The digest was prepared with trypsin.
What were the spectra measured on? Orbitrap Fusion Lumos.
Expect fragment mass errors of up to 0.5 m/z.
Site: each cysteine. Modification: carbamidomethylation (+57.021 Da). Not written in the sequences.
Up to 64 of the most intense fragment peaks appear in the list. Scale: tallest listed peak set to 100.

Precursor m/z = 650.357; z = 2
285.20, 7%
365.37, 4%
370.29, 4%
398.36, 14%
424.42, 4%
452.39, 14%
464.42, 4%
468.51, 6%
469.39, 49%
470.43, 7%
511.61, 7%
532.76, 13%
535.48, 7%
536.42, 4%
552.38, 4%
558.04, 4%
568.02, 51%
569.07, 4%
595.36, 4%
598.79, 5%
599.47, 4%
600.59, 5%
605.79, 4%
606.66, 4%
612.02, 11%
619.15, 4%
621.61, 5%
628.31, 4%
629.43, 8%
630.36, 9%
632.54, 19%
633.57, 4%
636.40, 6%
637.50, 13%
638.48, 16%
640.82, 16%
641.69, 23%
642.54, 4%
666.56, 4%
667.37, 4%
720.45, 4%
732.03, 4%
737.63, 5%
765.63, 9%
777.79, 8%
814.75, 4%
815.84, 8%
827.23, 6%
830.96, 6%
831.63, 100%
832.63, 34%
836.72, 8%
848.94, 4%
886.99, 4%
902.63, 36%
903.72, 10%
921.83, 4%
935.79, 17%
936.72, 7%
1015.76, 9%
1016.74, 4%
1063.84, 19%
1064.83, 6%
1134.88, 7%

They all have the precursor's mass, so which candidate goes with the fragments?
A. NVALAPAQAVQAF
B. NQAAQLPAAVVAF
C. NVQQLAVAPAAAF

Answer: A
Count the b and y ions that match: 15 for A, 2 for B and 5 for C.

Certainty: 99%
Fragment matches:
ion	m/z
b3	285.20
y3	365.37
b4	398.36
b5-NH3	452.39
y4	464.42
b5	469.39
b5 iso1	470.43
y5	535.48
b7	637.50
prec-H2O(2+)	641.69
a8	737.63
b8	765.63
y8	831.63
y8 iso1	832.63
b9	836.72
y9	902.63
y9 iso1	903.72
b10	935.79
b10 iso1	936.72
y10	1015.76
y10 iso1	1016.74
b11	1063.84
b11 iso1	1064.83
b12	1134.88